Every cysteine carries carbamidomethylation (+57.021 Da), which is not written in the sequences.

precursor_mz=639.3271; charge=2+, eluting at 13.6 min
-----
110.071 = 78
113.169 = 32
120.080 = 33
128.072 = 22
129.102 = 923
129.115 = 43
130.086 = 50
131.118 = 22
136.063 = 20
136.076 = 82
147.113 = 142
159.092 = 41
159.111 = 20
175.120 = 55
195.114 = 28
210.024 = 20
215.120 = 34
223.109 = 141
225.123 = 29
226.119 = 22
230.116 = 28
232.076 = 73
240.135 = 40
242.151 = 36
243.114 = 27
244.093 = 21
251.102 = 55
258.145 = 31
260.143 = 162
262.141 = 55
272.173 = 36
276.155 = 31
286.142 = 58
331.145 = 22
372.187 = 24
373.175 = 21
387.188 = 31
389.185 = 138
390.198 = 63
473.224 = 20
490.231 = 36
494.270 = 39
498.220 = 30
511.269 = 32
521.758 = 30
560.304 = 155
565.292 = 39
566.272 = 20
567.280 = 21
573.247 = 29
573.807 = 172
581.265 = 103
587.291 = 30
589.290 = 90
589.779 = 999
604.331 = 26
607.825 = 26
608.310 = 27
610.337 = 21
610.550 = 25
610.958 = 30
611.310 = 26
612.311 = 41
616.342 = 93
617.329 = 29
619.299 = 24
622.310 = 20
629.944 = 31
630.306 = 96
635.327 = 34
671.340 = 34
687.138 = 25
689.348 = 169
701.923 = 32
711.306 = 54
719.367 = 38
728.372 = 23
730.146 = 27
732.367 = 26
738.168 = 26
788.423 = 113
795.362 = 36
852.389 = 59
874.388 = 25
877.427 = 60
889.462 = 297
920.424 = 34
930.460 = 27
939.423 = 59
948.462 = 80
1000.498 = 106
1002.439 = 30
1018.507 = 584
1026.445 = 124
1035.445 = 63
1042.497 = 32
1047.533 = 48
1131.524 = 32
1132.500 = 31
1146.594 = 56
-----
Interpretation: MKETVEGLQDK [99%]
PTMs: none
Calculated monoisotopic mass: 1276.6333 Da
Precursor mass error: +5.0 ppm
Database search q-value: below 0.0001
Stretches of unproven order: G7-L8
Peak identities: y1+ 147.11; y2+ 262.14; y3+ 390.20; y5+ 560.30; y6+ 689.35; y8+ 889.46; y9+ 1018.51; y10+ 1146.59; y10++ 573.81; b2+ 260.14; b3+ 389.19; b4+ 490.23; b10++ 566.27; y1-H2O+ 129.10; y1-NH3+ 130.09; y3-H2O+ 372.19; y3-NH3+ 373.18; y6-H2O+ 671.34; y9-H2O+ 1000.50; y10-NH3++ 565.29; b2-NH3+ 243.11; VEG internal 286.14; TVEG internal 387.19
Likely interfering peptide: SYSSGGEDGYVR (2+, m/z 638.78): y1+ 175.12; b2+ 251.10; y4+ 494.27; y7+ 795.36; y8+ 852.39; y9+ 939.42; y10+ 1026.45

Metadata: Sampled organism(s): Mus musculus. Conditions of this sample: material: primary myoblasts; genotype: floxed control (Tnf flox); time: 2 days differentiation; extract: nuclear protein fraction. The proteins had been digested by trypsin. Spectra were recorded on Orbitrap Exploris 480 using HCD fragmentation.